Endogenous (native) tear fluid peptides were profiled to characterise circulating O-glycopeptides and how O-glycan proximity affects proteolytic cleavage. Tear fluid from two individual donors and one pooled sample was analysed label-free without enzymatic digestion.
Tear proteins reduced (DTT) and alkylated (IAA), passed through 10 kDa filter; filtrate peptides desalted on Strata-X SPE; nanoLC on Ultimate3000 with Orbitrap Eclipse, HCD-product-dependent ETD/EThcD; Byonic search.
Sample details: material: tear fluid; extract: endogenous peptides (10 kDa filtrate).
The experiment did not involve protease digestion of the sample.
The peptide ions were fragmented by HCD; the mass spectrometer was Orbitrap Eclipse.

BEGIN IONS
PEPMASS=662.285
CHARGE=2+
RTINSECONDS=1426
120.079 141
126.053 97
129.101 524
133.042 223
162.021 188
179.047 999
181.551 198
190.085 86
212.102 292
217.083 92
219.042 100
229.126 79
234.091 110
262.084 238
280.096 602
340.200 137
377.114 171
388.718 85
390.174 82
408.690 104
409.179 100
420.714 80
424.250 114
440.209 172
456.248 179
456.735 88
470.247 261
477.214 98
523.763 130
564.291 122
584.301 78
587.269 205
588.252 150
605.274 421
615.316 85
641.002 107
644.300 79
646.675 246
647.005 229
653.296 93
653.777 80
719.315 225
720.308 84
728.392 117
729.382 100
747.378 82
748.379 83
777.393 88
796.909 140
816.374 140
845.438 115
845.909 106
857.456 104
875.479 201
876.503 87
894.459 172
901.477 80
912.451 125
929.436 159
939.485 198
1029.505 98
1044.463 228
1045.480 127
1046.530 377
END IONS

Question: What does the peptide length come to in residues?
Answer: Peptide length = 11 residues.

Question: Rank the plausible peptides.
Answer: C[+57.0215]TKSQPNLDTC[+57.0215]
ID confidence: very high
Other candidates: none

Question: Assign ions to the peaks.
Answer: 133.042 (a1+), 179.047 (y1+), 212.102 (int. PN), 217.083 (int. DT), 234.091 (a2+), 262.084 (b2+), 280.096 (y2+), 377.114 (y3-H2O+), 390.174 (b3+), 408.690 (b7++), 477.214 (b4+), 587.269 (b5-H2O+), 588.252 (b5-NH3+), 605.274 (b5+), 653.777 (precursor-NH3++), 719.315 (y6+), 816.374 (b7+), 929.436 (b8+), 1044.463 (b9+), 1045.480 (y9-NH3+)

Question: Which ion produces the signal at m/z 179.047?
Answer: m/z 179.047 is labelled y1+, which refers to the last residue (C), charge 1+.

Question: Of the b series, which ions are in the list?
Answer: b2, b3, b4, b5, b7, b8 and b9.

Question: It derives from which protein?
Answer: Cystatin-S (CST4, P01036), residues 94 to 104; number of other genes with the same peptide: 2.